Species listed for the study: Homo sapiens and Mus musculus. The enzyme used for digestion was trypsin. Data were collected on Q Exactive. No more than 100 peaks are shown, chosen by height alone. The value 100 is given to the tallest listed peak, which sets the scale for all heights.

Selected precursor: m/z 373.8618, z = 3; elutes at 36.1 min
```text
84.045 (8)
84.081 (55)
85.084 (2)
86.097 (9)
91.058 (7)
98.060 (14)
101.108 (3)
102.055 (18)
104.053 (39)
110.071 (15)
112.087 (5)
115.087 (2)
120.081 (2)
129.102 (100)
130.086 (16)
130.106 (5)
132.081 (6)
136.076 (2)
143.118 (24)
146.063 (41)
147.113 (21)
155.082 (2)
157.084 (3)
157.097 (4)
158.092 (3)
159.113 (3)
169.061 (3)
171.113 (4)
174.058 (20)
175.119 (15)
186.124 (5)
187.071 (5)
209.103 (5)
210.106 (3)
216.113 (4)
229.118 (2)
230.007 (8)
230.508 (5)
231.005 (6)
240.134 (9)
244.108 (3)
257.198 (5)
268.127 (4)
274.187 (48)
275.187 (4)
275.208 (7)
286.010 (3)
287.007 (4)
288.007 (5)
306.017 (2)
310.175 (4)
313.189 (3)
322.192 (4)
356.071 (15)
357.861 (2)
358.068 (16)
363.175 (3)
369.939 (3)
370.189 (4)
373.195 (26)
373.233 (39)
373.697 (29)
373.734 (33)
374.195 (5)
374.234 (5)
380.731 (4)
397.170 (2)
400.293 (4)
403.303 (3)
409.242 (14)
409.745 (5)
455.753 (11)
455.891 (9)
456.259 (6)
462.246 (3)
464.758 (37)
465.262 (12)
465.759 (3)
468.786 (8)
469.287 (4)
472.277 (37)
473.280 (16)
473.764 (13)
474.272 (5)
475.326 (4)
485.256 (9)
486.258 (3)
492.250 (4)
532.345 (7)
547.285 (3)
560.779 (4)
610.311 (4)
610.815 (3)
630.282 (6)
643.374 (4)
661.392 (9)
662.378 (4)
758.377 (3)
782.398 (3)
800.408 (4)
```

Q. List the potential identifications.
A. (+42.01)-MEGVEEKKK
ID confidence: 0.99

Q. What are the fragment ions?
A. {"129.10": "y1-H2O+", "84.08": "imm(K-NH3)", "146.06": "a1+", "104.05": "imm(M)", "464.76": "y8-H2O++", "147.11": "y1+", "174.06": "b1+", "102.06": "imm(E)", "130.09": "y1-NH3+", "409.24": "y7++", "473.76": "y8++", "465.26": "y8-H2O++ isotope", "661.39": "y5+", "84.05": "imm(E-H2O)", "275.21": "y2+", "532.35": "y4+", "257.20": "y2-H2O+", "130.11": "y1-H2O+ isotope", "409.75": "y7++ isotope", "380.73": "y6++", "322.19": "y5-H2O++", "643.37": "y5-H2O+", "403.30": "y3+", "101.11": "imm(K)", "486.26": "VEEK internal", "85.08": "imm(K-NH3) isotope"}

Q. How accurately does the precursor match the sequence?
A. Error in ppm: -0.5 (calculated m/z 373.8620).

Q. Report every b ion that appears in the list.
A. b1.

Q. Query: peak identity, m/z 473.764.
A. The annotation at m/z 473.764 is y8++, which stands for the last 8 residues (EGVEEKKK), charge 2+.